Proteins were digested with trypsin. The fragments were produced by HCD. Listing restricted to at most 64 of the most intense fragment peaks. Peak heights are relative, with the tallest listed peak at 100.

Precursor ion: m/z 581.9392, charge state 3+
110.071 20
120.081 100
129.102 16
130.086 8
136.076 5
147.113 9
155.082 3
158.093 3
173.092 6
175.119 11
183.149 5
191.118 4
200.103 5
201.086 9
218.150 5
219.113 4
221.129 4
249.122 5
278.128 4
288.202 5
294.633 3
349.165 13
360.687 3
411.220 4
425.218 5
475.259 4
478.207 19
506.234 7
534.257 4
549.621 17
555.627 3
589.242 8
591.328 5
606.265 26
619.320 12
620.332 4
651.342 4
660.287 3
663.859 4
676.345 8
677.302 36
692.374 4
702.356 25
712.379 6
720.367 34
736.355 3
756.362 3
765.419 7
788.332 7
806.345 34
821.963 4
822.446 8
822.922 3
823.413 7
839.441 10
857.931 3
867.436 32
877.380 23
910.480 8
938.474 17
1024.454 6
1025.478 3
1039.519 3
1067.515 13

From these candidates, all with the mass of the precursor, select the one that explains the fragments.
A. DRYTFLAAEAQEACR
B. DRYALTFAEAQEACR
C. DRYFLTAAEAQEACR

Option B: DRYALTFAEAQEACR. The counts of b and y ions that match are 12 for A, 17 for B and 12 for C.

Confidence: 99%
Annotation: 120.081 Imm-F; 136.076 Imm-Y; 158.093 y1-NH3+; 173.092 AE-CO internal; 175.119 y1+; 191.118 FA-CO internal; 200.103 AQ internal; 201.086 AE internal; 219.113 FA internal; 221.129 TF-CO internal; 249.122 TF internal; 278.128 y2+; 294.633 y5-H2O++; 349.165 y3+; 360.687 b6++; 425.218 b7-H2O++; 478.207 y4+; 506.234 b4+; 534.257 b9++; 589.242 y5-NH3+; 591.328 a5+; 606.265 y5+; 619.320 b5+; 677.302 y6+; 692.374 a6+; 702.356 b6-H2O+; 720.367 b6+; 788.332 y7-H2O+; 806.345 y7+; 839.441 a7+; 867.436 b7+; 877.380 y8+; 910.480 a8+; 938.474 b8+; 1024.454 y9+; 1039.519 a9+; 1067.515 b9+